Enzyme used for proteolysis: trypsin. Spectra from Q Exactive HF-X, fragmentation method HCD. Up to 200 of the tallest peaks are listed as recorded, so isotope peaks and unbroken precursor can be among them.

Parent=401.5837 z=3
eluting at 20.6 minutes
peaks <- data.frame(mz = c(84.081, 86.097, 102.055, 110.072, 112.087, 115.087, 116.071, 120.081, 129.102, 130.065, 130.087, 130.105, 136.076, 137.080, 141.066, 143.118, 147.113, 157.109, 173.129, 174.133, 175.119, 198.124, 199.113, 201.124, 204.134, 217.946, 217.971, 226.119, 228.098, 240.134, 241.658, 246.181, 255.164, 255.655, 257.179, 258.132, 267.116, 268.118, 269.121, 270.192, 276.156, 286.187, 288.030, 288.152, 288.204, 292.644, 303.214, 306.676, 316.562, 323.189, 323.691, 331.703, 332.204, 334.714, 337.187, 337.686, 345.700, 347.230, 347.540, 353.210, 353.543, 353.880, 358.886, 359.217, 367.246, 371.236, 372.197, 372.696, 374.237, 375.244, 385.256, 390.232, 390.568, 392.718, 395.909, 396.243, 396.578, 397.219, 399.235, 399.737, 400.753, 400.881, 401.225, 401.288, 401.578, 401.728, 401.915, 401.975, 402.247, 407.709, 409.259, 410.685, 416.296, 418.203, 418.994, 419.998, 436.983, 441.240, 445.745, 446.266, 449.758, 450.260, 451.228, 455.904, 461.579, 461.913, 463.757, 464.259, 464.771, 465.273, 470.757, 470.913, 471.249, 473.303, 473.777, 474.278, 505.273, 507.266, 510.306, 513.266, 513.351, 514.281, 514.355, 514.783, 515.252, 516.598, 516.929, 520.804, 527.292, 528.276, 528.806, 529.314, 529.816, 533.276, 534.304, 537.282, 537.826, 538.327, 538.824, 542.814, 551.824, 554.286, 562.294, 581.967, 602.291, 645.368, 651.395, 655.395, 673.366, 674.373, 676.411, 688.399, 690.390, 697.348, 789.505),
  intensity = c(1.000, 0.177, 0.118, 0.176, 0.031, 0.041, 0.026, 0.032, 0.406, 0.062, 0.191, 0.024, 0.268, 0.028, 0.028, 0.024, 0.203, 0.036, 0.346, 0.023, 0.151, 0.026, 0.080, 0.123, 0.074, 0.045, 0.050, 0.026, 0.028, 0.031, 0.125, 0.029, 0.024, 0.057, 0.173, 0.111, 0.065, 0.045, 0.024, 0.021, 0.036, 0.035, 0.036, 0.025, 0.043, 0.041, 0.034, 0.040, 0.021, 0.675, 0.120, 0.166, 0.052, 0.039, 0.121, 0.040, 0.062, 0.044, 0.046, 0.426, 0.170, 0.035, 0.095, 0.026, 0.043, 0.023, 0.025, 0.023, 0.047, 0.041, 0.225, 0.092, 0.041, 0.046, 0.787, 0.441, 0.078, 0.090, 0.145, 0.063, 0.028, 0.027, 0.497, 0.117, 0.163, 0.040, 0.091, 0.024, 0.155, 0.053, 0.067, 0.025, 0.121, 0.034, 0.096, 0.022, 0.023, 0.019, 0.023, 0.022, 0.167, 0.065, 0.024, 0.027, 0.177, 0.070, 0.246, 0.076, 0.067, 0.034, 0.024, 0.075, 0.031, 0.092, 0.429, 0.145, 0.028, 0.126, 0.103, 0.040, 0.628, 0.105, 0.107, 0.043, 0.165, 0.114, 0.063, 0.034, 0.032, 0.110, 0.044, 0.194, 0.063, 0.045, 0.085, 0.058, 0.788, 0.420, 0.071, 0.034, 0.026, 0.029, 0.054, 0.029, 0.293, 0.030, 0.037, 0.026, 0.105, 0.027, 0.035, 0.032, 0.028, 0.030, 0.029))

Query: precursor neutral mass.
1201.729 Da, i.e. (m/z − 1.00728) × 3.

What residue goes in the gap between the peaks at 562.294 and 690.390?
Gap 128.096: lysine (K), residue mass 128.095.

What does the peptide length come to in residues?
9 residues.

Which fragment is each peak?
y1 at 175.119, y2 at 303.214, y3 at 416.296, y4 at 513.351, y4(2+) at 257.179, b2 at 270.192, b3 at 399.235, b4 at 562.294, b5 at 690.390, b5(2+) at 345.700, y1-18 at 157.109, y2-17 at 286.187, b5-17 at 673.366, b5-17(2+) at 337.187, a3 at 371.236, a4 at 534.304, precursor-17(3+) at 395.909, immonium K-17 at 84.081, immonium L/I at 86.097, immonium E at 102.055, immonium R-17 at 112.087, immonium Y at 136.076, immonium Y 13C at 137.080, b5-17(2+) 13C at 337.686, precursor-17(3+) 13C at 396.243, precursor-17(3+) 13C2 at 396.578, y4 13C at 514.355, b5-17 13C at 674.373

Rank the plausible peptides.
RLEYKPIKR
Conf.: very high

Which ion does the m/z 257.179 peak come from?
m/z 257.179, ion y4(2+), the last 4 residues (PIKR), charge 2+.

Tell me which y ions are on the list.
y1, y2, y3 and y4.

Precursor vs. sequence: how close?
That is an error of -0.2 ppm, since the calculated m/z is 401.5838.

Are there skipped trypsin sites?
The sequence shows 2: after R1 and K8.